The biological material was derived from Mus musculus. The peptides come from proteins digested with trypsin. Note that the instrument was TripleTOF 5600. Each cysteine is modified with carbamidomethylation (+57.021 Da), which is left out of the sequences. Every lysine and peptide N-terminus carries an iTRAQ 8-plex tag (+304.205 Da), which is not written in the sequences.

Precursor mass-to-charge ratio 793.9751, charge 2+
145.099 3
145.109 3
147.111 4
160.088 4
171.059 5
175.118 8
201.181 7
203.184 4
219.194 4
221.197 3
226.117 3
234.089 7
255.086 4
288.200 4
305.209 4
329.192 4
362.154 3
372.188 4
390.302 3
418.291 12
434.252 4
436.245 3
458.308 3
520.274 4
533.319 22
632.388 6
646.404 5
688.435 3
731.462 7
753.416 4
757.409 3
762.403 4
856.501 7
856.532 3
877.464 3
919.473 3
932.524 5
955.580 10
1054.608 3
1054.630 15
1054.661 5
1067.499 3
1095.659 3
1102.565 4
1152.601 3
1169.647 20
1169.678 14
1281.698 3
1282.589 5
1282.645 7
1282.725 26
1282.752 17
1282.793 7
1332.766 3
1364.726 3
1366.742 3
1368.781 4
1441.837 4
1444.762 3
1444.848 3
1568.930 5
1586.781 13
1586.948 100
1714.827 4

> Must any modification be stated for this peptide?
No modifications to list.

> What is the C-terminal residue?
Arginine, symbol R.

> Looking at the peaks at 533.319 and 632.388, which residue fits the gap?
It works out to 99.069, which fits valine (V) (residue mass 99.068).

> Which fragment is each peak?
| m/z | ion |
|---|---|
| 175.118 | y1 +R |
| 288.200 | y2 +L |
| 458.308 | y4 +GI |
| 856.501 | y8 |
| 955.580 | y9 +V |
| 1054.630 | y10 +V |
| 1169.678 | y11 +D |
| 418.291 | b1 +I |
| 533.319 | b2 +D |
| 632.388 | b3 +V |
| 731.462 | b4 +V |
| 1169.647 | b9-NH3 |
| 1282.725 | b10-NH3 |
| 390.302 | a1 |
| 1586.948 | precursor |
| 305.209 | intact tag |

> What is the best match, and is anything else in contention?
IDVVVNNAGILR
Assignment confidence: high, 99%

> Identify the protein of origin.
Peroxisomal multifunctional enzyme type 2 (Hsd17b4, P51660), residues 93 to 104.

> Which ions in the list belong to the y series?
y1, y2, y4, y8, y9, y10 and y11.

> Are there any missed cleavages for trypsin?
Missed sites: 0.